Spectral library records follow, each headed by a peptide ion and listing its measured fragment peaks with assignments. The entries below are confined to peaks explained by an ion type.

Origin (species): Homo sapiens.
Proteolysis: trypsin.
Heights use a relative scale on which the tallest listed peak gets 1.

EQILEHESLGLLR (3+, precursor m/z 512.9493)
288.204/0.35 y2,380.191/0.25 int LEH,401.293/0.18 y3,
458.306/0.42 y4,462.770/0.48 y8^2,518.286/0.96 y9-H2O^2,
527.285/0.26 y9^2,583.827/0.75 y10^2,584.329/0.78 y10^2 isotope,
613.318/0.31 b5,640.370/0.41 y11^2,658.416/0.50 y6,
787.462/1.00 y7,924.516/0.25 y8,948.434/0.23 b8-H2O,
1053.560/0.16 y9
Confidence in the match: 99%